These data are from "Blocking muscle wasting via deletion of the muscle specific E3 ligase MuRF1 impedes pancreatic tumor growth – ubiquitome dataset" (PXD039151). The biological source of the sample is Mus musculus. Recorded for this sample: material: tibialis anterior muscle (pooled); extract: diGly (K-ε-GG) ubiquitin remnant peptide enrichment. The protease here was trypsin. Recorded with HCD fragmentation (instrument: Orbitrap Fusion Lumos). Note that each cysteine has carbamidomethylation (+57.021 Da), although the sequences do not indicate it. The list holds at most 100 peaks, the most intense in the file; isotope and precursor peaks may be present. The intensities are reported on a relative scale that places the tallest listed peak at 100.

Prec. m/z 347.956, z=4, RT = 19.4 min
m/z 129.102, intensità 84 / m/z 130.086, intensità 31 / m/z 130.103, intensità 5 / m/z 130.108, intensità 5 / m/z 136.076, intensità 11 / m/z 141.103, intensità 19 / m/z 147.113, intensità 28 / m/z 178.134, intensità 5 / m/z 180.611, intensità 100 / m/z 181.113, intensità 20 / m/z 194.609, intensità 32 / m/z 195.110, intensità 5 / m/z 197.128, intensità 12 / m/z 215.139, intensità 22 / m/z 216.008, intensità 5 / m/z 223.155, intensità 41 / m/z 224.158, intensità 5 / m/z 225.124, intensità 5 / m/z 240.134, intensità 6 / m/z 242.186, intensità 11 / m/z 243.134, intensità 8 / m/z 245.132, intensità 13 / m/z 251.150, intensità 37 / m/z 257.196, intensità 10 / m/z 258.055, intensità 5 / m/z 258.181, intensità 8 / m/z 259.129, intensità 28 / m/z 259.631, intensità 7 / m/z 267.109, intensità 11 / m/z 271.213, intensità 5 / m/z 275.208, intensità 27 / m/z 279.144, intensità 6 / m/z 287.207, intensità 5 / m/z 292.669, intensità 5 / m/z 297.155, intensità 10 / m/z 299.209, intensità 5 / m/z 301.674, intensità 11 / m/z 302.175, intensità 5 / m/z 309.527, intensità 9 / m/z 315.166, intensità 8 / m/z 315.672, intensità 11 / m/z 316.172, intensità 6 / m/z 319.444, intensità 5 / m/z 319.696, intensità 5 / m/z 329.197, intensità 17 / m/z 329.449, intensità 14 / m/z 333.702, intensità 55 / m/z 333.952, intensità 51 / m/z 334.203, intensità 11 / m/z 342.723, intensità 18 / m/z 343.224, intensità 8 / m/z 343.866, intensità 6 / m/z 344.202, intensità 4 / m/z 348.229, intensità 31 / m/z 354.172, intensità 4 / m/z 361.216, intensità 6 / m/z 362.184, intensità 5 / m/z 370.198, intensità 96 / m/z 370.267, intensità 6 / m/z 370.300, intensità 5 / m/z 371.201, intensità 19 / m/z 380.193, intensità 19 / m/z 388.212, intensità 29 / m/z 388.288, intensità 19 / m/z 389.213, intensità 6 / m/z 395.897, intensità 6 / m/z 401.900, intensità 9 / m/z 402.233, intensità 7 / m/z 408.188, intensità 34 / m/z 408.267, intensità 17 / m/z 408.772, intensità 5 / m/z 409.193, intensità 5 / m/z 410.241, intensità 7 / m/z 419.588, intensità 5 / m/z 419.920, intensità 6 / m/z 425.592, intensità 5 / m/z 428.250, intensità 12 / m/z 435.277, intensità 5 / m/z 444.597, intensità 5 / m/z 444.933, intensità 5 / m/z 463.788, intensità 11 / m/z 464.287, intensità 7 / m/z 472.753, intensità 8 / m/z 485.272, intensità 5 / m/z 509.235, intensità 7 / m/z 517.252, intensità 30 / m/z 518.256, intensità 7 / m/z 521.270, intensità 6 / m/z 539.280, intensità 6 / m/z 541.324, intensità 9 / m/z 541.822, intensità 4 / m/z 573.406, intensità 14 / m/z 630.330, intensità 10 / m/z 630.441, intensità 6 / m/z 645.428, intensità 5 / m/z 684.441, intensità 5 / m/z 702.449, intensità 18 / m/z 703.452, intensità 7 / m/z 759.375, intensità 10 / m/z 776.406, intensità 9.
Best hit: HIHELEK[GG]IKK
Posterior probability: 0.99
Competing matches: nothing close
Molecular formula: C62H105N19O17; Calculated monoisotopic mass: 1387.7936 Da; Explained intensity: 43%; Bonds covered: 8 of 9; Neutral mass: 1387.795 Da; Residues the ladder does not order: H1-I2
Fragment assignments: 129.102 = y1-H2O+ | 130.086 = y1-NH3+ | 130.103 = y3+++ | 147.113 = y1+ | 194.609 = b3++ | 195.110 = b3++ iso1 | 223.155 = a2+ | 224.158 = a2+ iso1 | 251.150 = b2+ | 257.196 = y2-H2O+ | 258.181 = y2-NH3+ | 259.129 = b4++ | 259.631 = b4++ iso1 | 275.208 = y2+ | 315.672 = b5++ | 316.172 = b5++ iso1 | 370.198 = b3-H2O+ | 371.201 = b3-H2O+ iso1 | 380.193 = b6++ | 388.212 = b3+ | 388.288 = y3+ | 389.213 = b3+ iso1 | 485.272 = int. LEK[GG] | 509.235 = int. HELE | 517.252 = b4+ | 518.256 = b4+ iso1 | 630.330 = b5+ | 759.375 = b6+